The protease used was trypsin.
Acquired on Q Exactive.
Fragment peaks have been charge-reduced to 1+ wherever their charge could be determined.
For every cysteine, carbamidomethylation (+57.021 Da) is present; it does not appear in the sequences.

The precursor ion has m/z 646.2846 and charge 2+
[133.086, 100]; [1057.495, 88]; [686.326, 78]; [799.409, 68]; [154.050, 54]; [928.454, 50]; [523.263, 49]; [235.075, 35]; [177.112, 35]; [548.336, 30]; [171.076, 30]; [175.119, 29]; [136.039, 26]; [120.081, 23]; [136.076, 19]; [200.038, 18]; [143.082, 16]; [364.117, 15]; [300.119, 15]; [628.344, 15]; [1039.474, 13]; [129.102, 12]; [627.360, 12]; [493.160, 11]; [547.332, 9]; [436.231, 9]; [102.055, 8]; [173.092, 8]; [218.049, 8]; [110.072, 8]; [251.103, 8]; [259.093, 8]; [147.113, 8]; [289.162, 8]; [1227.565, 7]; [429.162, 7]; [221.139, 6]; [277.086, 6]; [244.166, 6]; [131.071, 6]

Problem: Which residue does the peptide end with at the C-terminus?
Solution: R, that is, arginine.

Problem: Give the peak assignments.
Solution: 1057.495 y_8; 686.326 y_5; 799.409 y_6; 928.454 y_7; 523.263 y_4; 235.075 b_2; 171.076 b_2-64; 175.119 y_1; 120.081 imm(F); 136.076 imm(Y); 364.117 b_3; 300.119 b_3-64; 493.160 b_4; 436.231 y_3; 102.055 imm(E); 251.103 internal-YS; 259.093 internal-EE; 289.162 y_2; 429.162 b_4-64; 277.086 internal-M(+15.99)E

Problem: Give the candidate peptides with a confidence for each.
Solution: SM(+15.99)EELYSFNR
Chance of being right: 0.99

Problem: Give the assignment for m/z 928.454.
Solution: Assignment for m/z 928.454: y_7, i.e. the last 7 residues (ELYSFNR), charge 1+.

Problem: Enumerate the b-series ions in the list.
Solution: b2, b3 and b4.

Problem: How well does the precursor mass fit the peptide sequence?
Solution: The calculated value is m/z 646.2848, and the resulting error is -0.3 ppm.

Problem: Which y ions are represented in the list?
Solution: y1, y2, y3, y4, y5, y6, y7 and y8.